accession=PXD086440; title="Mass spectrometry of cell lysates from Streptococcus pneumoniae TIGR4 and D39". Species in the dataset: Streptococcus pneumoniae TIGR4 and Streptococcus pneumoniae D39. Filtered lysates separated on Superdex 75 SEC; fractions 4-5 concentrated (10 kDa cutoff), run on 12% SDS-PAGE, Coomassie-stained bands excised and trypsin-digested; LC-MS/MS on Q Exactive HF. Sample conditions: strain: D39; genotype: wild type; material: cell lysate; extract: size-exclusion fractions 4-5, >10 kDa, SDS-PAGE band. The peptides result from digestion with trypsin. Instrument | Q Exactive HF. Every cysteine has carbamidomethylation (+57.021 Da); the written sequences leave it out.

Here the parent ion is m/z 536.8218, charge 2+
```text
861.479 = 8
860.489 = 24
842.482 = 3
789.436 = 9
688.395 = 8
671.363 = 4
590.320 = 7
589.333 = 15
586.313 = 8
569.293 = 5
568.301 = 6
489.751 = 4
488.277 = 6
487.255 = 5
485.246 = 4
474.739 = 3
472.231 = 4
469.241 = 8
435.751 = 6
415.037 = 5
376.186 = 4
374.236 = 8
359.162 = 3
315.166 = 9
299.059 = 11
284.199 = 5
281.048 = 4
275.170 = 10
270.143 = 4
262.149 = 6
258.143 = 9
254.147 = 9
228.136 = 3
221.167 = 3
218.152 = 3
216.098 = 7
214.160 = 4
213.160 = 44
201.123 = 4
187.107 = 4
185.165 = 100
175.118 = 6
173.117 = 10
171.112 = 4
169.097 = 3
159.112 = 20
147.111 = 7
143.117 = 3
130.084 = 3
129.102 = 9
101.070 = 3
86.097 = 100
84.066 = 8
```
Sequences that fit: {"IVATVTNVQK": 0.99}
Calculated mass: 1071.6288 Da
Mass error: +0.2 ppm
Matched intensity: 69%
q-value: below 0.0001
Protein: Alanine--tRNA ligase (alaS, Q04JW5)
Location: 520-529
Precursor neutral mass: 1071.629 Da
Order not shown by the fragments: I1-V2
Fragment ions: 185.165 a2; 86.097 imm(L/I); 213.160 b2; 860.489 y8; 589.333 y5; 275.170 y2; 789.436 y7; 315.166 internal VTN; 258.143 y2-NH3; 129.102 y1-H2O; 374.236 y3; 688.395 y6; 147.111 y1; 216.098 internal TN; 488.277 y4; 284.199 b3; 171.112 internal VA; 201.123 internal TV; 671.363 y6-NH3; 842.482 y8-H2O; 130.084 y1-NH3; 101.070 imm(Q); 143.117 internal VA-CO